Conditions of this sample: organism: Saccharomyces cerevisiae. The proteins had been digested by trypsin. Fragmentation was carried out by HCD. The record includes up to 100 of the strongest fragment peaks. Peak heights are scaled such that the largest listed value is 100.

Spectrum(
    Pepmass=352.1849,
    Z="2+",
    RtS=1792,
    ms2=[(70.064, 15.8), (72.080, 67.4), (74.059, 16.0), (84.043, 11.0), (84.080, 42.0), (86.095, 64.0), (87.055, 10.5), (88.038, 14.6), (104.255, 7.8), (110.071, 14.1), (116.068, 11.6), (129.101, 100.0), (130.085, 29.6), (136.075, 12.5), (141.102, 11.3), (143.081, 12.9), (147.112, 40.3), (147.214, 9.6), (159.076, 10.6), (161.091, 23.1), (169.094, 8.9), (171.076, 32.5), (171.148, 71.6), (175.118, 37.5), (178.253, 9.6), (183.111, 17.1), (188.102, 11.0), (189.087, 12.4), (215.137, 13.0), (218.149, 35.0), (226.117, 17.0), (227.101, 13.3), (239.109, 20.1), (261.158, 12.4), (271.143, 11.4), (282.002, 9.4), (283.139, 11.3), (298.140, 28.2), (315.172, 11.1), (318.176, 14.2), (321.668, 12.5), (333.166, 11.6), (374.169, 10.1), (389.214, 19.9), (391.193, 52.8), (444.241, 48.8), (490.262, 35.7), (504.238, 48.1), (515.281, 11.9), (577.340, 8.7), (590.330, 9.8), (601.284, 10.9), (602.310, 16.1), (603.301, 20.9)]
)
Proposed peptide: TSAPEAK
Posterior probability: 98%
Modifications: none | Formula: C29H50N8O12 | Matched intensity: 37% | Cleavages seen: 5 of 6 | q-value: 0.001 | Measured neutral mass: 702.355 Da | Residues whose order the peaks leave open: P4-E5
Explained peaks: 70.064 (immonium P) | 74.059 (a1) | 84.043 (immonium E-H2O) | 84.080 (immonium K-NH3) | 129.101 (y1-H2O) | 130.085 (y1-NH3) | 147.112 (y1) | 161.091 (a2) | 171.076 (b2-H2O) | 189.087 (b2) | 218.149 (y2) | 298.140 (internal-APE) | 444.241 (y4) | 515.281 (y5) | 602.310 (y6)